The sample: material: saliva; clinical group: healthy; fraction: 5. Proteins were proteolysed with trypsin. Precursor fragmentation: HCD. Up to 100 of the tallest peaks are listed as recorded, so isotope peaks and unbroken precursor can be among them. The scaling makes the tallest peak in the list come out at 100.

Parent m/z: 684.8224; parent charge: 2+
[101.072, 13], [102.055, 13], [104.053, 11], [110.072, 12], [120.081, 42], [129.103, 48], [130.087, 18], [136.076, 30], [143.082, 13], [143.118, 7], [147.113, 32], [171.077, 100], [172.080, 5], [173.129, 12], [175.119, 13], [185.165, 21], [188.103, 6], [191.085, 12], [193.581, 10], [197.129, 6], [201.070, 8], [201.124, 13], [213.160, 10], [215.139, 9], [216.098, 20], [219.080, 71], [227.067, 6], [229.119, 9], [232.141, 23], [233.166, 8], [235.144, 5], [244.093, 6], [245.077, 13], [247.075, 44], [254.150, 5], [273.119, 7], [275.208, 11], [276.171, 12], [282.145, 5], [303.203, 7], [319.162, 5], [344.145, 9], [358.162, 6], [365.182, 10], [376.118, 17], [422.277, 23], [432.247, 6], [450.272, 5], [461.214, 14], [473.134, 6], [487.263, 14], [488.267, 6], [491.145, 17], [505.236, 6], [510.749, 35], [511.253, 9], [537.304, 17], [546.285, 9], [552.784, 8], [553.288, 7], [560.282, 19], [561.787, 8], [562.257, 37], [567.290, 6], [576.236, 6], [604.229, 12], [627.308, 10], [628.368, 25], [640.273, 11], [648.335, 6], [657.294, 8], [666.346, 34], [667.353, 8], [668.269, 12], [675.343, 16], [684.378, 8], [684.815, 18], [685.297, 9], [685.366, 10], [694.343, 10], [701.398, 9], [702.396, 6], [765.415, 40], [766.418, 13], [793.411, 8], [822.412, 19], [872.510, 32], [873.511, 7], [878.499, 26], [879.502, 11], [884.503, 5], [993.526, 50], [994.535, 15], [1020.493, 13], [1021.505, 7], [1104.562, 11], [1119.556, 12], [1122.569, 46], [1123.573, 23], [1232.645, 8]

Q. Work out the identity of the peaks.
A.
102.055 → E immonium
104.053 → M immonium
120.081 → F immonium
129.103 → y1-H2O
130.087 → y1-NH3
147.113 → y1
219.080 → a2
247.075 → b2
275.208 → y2
344.145 → internal VED
358.162 → internal EDL
376.118 → b3
422.277 → y3
473.134 → b4-H2O
491.145 → b4
537.304 → y4
552.784 → y9-H2O 2+
553.288 → y9-H2O 2+ isotope
561.787 → y9 2+
576.236 → a5
604.229 → b5
627.308 → y10 2+
648.335 → y5-H2O
666.346 → y5
667.353 → y5 isotope
765.415 → y6
766.418 → y6 isotope
878.499 → y7
879.502 → y7 isotope
993.526 → y8
994.535 → y8 isotope
1104.562 → y9-H2O
1122.569 → y9
1123.573 → y9 isotope

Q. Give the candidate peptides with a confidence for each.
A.
1) N(deam)MEDLVEDFKK, 99%

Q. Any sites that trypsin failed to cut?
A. The count is 1, after K10.

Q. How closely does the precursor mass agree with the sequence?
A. The calculated m/z comes out at 684.8212, for an error of +1.7 ppm.